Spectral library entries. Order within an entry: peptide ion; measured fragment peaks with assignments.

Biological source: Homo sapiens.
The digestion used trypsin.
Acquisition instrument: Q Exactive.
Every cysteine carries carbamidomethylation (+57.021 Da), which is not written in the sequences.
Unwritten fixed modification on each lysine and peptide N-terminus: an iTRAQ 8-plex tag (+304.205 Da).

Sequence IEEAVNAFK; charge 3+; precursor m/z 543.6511
102.0553	18	Imm-E
110.0716	10	?
136.0757	28	?
139.0867	10	?
141.0929	13	?
141.1023	12	?
143.1002	19	?
145.1001	17	?
145.1096	9	?
147.1083	19	?
158.0923	13	?
159.0916	11	?
201.1831	51	?
203.1836	22	?
205.1901	16	?
215.1212	9	?
219.1931	36	?
221.1941	14	?
223.2005	11	?
259.0922	11	internal EE
263.1388	24	?
265.1537	13	?
305.2088	25	tag ion
338.6912	11	?
392.2399	9	?
404.2789	13	?
418.2934	55	b1
451.3149	100	y1
529.2966	13	?
547.3364	40	b2
548.3668	16	?
598.3834	42	y2
648.3812	12	a3
669.4192	13	y3
676.3781	92	b3
719.4211	10	a4
747.4158	74	b4
783.4615	13	y4
804.4710	12	?
846.4839	16	b5
Confidence in the match: very high, 99%

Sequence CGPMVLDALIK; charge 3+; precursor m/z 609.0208
102.0553	11	?
136.0757	61	?
141.0930	12	?
143.0997	18	?
145.1001	19	?
145.1096	12	?
147.1089	20	?
169.1334	21	?
197.1285	15	?
201.1832	54	?
203.1837	25	?
205.1903	12	?
219.1935	42	?
221.1938	18	?
229.1184	14	?
255.0859	18	?
257.0925	11	?
259.0929	16	?
305.2090	22	tag ion
310.1607	23	?
376.2466	27	?
425.2151	10	?
451.3153	100	y1
452.2767	11	?
465.2397	16	b1
486.2843	17	?
489.3307	38	?
522.2601	29	b2
523.3223	14	?
564.3998	42	y2
573.3155	24	?
602.4150	45	?
670.3327	12	?
687.3590	22	?
701.4833	21	?
743.3998	25	?
750.3548	45	b4
830.5258	27	?
849.4253	23	b5
906.4632	13	?
Confidence in the match: very high, 99%